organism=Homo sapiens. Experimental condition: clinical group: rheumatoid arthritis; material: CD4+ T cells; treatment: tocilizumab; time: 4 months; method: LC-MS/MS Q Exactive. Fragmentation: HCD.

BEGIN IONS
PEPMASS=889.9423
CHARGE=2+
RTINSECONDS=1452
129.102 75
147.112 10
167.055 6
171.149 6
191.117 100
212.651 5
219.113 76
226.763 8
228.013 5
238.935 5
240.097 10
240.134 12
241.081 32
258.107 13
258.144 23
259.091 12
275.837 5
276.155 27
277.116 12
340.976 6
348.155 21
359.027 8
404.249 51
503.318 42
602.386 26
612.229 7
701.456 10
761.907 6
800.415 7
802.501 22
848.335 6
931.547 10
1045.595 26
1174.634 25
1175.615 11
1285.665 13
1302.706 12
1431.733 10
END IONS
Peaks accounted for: 147.112 -> y1 +K | 276.155 -> y2 +E | 404.249 -> y3 +K | 503.318 -> y4 +V | 602.386 -> y5 +V | 701.456 -> y6 +V | 802.501 -> y7 +T | 931.547 -> y8 +E | 1045.595 -> y9 +N | 1174.634 -> y10 +E | 1431.733 -> y12 +EQ | 219.113 -> b2 +AF | 348.155 -> b3 +E | 848.335 -> b7 | 129.102 -> y1-H2O | 258.144 -> y2-H2O | 1285.665 -> y11-NH3 | 191.117 -> a2 | 240.097 -> int EQ-H2O | 241.081 -> int EE-H2O | 258.107 -> int EQ | 259.091 -> int EE | 277.116 -> int FE
Interpretation: AFEEQENETVVVKEK (very high, 99%)
Modified residues: none
Monoisotopic mass: 1777.8734 Da
Mass error: -1.9 ppm
Bond coverage: 12 of 14
Protein match: Talin-1 (TLN1, Q9Y490)